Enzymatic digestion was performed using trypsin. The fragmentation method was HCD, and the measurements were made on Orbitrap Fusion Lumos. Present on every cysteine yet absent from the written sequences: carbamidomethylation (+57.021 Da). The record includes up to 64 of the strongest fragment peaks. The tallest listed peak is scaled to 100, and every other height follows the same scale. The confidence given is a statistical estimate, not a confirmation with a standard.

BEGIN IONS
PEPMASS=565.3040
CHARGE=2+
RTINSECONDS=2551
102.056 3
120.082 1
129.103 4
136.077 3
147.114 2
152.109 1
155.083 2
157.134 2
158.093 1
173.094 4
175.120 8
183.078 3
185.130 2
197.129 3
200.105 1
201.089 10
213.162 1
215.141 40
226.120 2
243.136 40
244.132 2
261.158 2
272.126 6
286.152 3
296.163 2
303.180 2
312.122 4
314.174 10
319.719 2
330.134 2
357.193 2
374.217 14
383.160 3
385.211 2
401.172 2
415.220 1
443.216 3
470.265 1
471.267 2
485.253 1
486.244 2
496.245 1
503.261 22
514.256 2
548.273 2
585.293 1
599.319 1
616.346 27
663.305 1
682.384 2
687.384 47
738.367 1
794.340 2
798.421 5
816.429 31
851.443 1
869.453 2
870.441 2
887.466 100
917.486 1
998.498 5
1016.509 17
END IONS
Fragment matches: 175.120 y1 +R; 303.180 y2 +Q; 374.217 y3 +A; 503.261 y4 +E; 616.346 y5 +L; 687.384 y6 +A; 816.429 y7 +E; 887.466 y8 +A; 1016.509 y9 +E; 243.136 b2 +LE; 314.174 b3 +A; 443.216 b4 +E; 514.256 b5 +A; 158.093 y1-NH3; 286.152 y2-NH3; 357.193 y3-NH3; 485.253 y4-H2O; 599.319 y5-NH3; 798.421 y7-H2O; 869.453 y8-H2O; 870.441 y8-NH3; 998.498 y9-H2O; 296.163 b3-H2O; 496.245 b5-H2O; 738.367 b7-H2O; 215.141 a2; 415.220 a4; 157.134 AL-CO internal; 173.094 EA-CO internal; 183.078 EA-H2O internal; 185.130 AL internal; 200.105 AQ internal; 201.089 EA internal; 272.126 AEA internal; 312.122 EAE-H2O internal; 330.134 EAE internal; 385.211 AEAL internal; 401.172 EAEA internal; 102.056 E immonium
Proposed sequence: LEAEALEAQR
Assignment confidence: very likely
PTMs: none; Elemental formula: C47H80N14O18; Calculated mass: 1128.5775 Da; Explained intensity: 91%; Precursor neutral mass: 1128.593 Da; Residues whose order the peaks leave open: none